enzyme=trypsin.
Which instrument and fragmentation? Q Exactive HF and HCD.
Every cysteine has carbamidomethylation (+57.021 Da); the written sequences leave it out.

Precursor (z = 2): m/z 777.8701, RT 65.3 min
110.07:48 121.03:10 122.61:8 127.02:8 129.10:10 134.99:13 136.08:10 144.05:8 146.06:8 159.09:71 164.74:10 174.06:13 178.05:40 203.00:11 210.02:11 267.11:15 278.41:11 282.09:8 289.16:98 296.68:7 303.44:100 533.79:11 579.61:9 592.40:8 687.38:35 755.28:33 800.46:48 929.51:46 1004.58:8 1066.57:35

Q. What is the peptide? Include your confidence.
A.
- (+42.01)-MEWHEIGLIDNR (0.99)

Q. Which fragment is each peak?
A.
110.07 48 imm(H)
121.03 10 ?
122.61 8 ?
127.02 8 ?
129.10 10 ?
134.99 13 ?
136.08 10 ?
144.05 8 ?
146.06 8 a1
159.09 71 imm(W)
164.74 10 ?
174.06 13 b1
178.05 40 ?
203.00 11 ?
210.02 11 ?
267.11 15 int HE
278.41 11 ?
282.09 8 ?
289.16 98 y2
296.68 7 ?
303.44 100 ?
533.79 11 y9^2
579.61 9 ?
592.40 8 ?
687.38 35 y6
755.28 33 b5
800.46 48 y7
929.51 46 y8
1004.58 8 ?
1066.57 35 y9

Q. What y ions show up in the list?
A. y2, y6, y7, y8 and y9.

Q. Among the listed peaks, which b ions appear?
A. b1 and b5.

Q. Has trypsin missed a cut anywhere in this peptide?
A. Missed cleavages: none.

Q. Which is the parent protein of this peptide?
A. ELYS-like domain-containing protein (Dvir\GJ15958, B4MAQ3), residues 1 to 12.